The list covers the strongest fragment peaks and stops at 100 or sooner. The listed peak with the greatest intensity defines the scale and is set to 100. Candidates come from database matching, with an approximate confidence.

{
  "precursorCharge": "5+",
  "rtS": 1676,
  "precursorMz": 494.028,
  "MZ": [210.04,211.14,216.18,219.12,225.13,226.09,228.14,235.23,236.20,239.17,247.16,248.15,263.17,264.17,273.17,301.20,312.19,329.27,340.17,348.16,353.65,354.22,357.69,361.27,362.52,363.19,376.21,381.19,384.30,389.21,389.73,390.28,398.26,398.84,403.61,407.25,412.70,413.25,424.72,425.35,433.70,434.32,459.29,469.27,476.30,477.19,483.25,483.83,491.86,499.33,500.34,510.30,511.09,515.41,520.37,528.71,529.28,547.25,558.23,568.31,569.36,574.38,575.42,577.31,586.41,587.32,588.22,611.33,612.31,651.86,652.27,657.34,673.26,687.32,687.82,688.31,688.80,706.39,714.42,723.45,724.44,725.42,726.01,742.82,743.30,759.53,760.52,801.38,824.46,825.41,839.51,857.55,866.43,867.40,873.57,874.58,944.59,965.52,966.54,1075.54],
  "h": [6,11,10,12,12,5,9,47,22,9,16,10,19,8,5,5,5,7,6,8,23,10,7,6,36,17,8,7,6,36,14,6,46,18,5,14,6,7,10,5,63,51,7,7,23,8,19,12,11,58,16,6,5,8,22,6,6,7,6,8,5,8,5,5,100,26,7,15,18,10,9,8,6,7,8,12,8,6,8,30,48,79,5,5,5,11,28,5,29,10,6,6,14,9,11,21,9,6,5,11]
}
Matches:
  HSGGHFTAAVQAMDCETHSPQVR 99%
PTMs: none; Monoisotopic mass: 2465.0965 Da; Share of listed intensity explained: 42%; Bonds covered: 13 of 22; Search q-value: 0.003; Observed mass: 2465.104 Da; Order taken from the database: H1-S2, G3-H5, M13-E16, P20-R23
Peak assignments:
  225.13 b2
  312.19 b6++
  362.52 y6++ or b7++
  384.30 y3-H2O
  389.21 b12+++
  398.26 b8++
  433.70 b9++
  476.30 b5
  477.19 b5 iso1
  483.25 b10++
  499.33 y4
  500.34 y4 iso1
  586.41 y5
  587.32 y5 iso1
  651.86 y11++
  687.32 y12++
  723.45 y6
  724.44 b7
  824.46 y7
  825.41 y7 iso1
  866.43 b9
  867.40 b9 iso1
  965.52 b10
  966.54 b10 iso1
  1075.54 b11-H2O

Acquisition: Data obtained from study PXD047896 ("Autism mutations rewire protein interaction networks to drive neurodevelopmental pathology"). Sample source (organism): Homo sapiens. Conditions of this sample: method: Orbitrap Fusion Lumos, label-free. Protein digestion was performed with trypsin. Fragmentation was done with HCD. Fragment masses are of low resolution, good to about 0.5 m/z.